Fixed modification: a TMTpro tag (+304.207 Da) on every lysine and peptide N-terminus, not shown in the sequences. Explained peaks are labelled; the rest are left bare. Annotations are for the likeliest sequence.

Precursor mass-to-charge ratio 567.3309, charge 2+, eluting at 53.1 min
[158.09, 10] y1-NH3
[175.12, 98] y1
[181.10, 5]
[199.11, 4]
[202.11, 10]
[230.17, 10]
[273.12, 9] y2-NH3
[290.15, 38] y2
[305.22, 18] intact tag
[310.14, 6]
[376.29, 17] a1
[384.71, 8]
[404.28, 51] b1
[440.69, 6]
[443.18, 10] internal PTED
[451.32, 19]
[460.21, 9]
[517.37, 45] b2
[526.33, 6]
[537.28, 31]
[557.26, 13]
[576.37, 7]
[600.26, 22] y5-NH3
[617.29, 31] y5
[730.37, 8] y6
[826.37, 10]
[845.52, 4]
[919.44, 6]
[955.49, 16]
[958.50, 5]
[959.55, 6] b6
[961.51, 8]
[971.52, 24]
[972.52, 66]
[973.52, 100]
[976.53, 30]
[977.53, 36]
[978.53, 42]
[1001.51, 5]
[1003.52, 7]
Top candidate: VIPTEDR
Est. probability: 0.45
Alternative assignments: VLPTEDR (prob. 0.45)
The I/L forms fit the peaks equally well.

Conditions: Sample source (organism): Mus musculus. Recorded for this sample: run type: fraction series; material: hippocampus; fraction: 34. Proteins were proteolysed with trypsin. The mass spectrometer used was Orbitrap Exploris 480, with HCD as the fragmentation method.